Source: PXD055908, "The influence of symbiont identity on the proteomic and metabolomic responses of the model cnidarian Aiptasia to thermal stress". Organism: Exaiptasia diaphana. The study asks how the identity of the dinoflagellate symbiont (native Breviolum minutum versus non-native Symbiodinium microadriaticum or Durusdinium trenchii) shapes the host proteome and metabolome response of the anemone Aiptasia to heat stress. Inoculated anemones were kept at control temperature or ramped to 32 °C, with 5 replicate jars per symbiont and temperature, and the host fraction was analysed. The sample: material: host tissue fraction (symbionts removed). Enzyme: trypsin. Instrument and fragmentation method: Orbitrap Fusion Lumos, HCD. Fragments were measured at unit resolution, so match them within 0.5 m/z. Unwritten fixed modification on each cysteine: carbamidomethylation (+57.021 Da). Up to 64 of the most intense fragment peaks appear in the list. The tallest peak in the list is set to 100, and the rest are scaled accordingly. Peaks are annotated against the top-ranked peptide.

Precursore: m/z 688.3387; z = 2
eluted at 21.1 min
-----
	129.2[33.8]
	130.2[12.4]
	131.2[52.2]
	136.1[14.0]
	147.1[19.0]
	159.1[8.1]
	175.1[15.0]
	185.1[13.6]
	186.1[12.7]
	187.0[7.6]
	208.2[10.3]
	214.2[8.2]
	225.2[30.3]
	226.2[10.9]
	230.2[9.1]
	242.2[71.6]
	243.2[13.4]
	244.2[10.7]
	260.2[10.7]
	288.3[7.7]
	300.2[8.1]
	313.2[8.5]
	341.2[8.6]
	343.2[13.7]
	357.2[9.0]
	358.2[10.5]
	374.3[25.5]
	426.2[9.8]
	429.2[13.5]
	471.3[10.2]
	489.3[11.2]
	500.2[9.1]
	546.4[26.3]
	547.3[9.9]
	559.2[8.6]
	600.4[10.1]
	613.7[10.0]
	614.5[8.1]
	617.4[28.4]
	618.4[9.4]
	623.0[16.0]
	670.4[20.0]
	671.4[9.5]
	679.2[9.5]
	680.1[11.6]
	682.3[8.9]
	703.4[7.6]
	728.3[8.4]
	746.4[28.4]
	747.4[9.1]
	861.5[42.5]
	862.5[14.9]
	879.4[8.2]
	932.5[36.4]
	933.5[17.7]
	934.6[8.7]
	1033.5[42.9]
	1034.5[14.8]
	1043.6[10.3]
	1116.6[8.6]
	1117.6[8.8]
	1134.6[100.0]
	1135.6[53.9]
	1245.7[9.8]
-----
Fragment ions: y(1)-18 at 129.2, y(1) at 147.1, a(2) at 214.2, b(2)-17 at 225.2, b(2) at 242.2, y(2) at 260.2, b(3) at 343.2, y(3) at 374.3, b(4)-18 at 426.2, y(4)-18 at 471.3, y(4) at 489.3, y(5) at 546.4, y(5) isotope at 547.3, y(6)-17 at 600.4, y(6) at 617.4, y(6) isotope at 618.4, y(7) at 746.4, y(7) isotope at 747.4, y(8) at 861.5, y(8) isotope at 862.5, y(9) at 932.5, y(9) isotope at 933.5, y(10) at 1033.5, y(10) isotope at 1034.5, b(11) at 1116.6, y(11)-17 at 1117.6, y(11) at 1134.6, y(11) isotope at 1135.6
Rank 1: LQTTADEAGDNLK
Conf.: 0.99
PTMs: none | Chemical formula: C56H94N16O24 | Theoretical neutral mass: 1374.6627 Da | Precursor mass error: +0.1 ppm | Matched intensity: 63% | Bond coverage: 11 of 12 | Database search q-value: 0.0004 | Protein match: Tropomyosin (A0A913WTM8) | Species: Exaiptasia diaphana | Precursor neutral mass: 1374.663 Da | Residues whose order the peaks leave open: L1-Q2